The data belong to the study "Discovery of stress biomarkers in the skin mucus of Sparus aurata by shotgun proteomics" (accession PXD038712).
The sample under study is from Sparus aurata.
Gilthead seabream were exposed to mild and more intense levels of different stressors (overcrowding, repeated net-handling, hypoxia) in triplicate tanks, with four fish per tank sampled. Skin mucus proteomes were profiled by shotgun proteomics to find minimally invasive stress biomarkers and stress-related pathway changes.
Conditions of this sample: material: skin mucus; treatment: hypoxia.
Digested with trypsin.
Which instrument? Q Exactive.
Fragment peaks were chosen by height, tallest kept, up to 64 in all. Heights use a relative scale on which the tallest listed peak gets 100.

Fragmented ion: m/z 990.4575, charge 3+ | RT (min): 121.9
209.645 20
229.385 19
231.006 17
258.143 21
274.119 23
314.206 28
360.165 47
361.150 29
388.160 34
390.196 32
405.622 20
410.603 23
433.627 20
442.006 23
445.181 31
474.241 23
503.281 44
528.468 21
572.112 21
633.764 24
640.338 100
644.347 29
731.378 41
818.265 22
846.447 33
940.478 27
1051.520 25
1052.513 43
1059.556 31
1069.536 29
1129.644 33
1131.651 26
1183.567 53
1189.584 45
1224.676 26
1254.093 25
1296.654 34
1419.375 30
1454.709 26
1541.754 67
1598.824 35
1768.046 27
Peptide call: GGSGFGGGSGFGGGFELSSALDQSNVHLNEK (fairly high, 90%)
PTMs: none; Theoretical neutral mass: 2968.3587 Da; Mass error: -2.7 ppm; Share of listed intensity explained: 39%; Cleavage: one end was not made by the enzyme; Stretches of unproven order: G1-G6, G7-F11, G12-L17, S19-A20, D22-Q23, S24-V26, N29-K31
Ions assigned: 640.338 is y5 | 1541.754 is y14 | 1183.567 is y10 | 503.281 is y4 | 388.160 is b5-H2O | 1296.654 is y11 | 390.196 is y3 | 445.181 is b6-H2O | 940.478 is y8 | 1454.709 is y13 | 1051.520 is y20 2+ | 1254.093 is y25 2+ | 258.143 is y2-H2O